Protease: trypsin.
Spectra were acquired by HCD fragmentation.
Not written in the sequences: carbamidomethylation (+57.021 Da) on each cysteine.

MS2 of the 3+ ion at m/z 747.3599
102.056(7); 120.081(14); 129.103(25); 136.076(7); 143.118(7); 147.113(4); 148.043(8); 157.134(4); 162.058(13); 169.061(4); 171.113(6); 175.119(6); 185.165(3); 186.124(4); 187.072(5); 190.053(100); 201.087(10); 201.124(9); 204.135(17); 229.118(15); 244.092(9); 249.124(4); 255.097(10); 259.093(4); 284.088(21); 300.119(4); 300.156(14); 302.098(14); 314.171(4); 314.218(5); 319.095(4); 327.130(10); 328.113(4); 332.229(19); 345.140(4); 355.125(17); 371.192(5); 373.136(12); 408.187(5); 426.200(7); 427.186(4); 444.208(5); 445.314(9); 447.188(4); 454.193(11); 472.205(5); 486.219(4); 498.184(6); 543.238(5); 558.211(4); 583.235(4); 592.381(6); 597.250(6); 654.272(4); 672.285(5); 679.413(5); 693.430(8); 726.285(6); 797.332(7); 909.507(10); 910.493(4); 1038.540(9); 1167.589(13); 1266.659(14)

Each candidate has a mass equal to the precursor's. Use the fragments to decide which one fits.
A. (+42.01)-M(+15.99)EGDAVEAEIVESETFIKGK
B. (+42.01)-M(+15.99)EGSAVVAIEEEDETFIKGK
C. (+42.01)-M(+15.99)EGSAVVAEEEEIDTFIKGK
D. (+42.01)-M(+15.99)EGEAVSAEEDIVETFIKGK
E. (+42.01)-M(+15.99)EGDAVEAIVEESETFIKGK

Candidate E, (+42.01)-M(+15.99)EGDAVEAIVEESETFIKGK. Counting the matched b and y ions gives 10 for A, 8 for B, 8 for C, 8 for D and 12 for E.

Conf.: 0.99
Peak labels: {"b1": 190.053, "y1-18": 129.103, "int(EGD-18)": 284.088, "y3": 332.229, "y2": 204.135, "int(EGD)": 302.098, "int(AVE)": 300.156, "y11": 1266.659, "immonium F": 120.081, "y10": 1167.589, "a1": 162.058, "int(EGDA)": 373.136, "y8": 909.507, "b2-64": 255.097, "y9": 1038.540, "int(GDA)": 244.092, "y4": 445.314, "y6": 693.430, "b8-64": 797.332, "immonium E": 102.056, "b6-64": 597.250, "y5": 592.381, "b5-64": 498.184, "y3-18": 314.218, "int(AVEA)": 371.192, "y1": 147.113, "y2-18": 186.124, "int(EAI)": 314.171, "b2": 319.095}